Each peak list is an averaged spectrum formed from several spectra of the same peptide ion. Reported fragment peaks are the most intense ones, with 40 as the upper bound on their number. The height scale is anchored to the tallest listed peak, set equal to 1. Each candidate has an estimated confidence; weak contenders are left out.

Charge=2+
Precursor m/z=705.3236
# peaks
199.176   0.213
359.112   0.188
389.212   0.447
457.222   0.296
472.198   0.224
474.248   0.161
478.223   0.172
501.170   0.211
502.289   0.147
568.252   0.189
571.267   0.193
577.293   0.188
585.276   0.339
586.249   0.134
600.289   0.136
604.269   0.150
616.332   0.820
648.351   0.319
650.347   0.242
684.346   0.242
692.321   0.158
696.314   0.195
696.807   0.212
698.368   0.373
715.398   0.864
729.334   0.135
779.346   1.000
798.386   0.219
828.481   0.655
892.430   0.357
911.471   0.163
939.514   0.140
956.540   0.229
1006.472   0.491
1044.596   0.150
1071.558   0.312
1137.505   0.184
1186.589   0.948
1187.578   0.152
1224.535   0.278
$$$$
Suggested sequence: ANSMNLSDVAEMK (0.99)
Modified residues: none; Formula: C56H96N16O22S2; Calculated monoisotopic mass: 1408.6327 Da; Residues the ladder does not order: A1-N2, A10-K13
Assignments:
ion	m/z
y4	478.223
y5 +V	577.293
y6 +D	692.321
y7 +S	779.346
y8 +L	892.430
y9 +N	1006.472
y10 +M	1137.505
y11 +S	1224.535
y11-NH3++	604.269
b5-NH3	501.170
precursor-H2O++	696.314
precursor-NH3++	696.807

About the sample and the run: The sample was sourced from Zea mays. The peptide ions were fragmented by CID.